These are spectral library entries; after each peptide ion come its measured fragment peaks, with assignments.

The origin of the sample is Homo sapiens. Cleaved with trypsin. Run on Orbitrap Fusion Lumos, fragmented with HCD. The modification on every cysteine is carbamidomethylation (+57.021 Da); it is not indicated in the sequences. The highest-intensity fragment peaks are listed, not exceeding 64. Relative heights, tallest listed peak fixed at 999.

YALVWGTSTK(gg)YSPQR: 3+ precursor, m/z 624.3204
159.092	81	W immonium
169.381	53	?
173.025	54	?
175.118	100	y1
178.219	396	?
185.165	162	?
191.118	237	?
199.180	474	?
207.113	240	a2
213.159	89	?
218.551	65	?
219.111	125	?
224.752	70	?
227.175	272	?
232.140	280	?
235.108	259	b2
300.165	76	?
323.112	111	?
340.063	68	?
347.169	145	?
348.193	126	b3
350.170	114	?
371.199	89	?
400.232	142	y3
459.240	101	?
476.212	263	internal YSPQ
487.264	140	y4
487.750	162	?
494.752	80	?
516.261	426	?
518.274	145	?
523.269	71	?
551.783	162	?
568.293	247	?
589.297	413	?
596.808	76	?
607.800	89	?
638.706	72	?
646.334	113	?
650.327	301	y5
661.331	107	?
670.356	110	?
712.851	280	y11^2
732.354	999	?
759.414	132	?
774.412	90	?
803.392	90	?
874.435	98	?
888.465	97	?
892.468	88	y6
917.465	89	?
974.489	112	?
993.508	131	y7
1021.501	281	?
1031.514	703	?
1080.536	160	y8
1102.554	129	?
1238.613	112	y10
1239.611	142	y10 iso1
1450.679	82	?
Match probability: 99%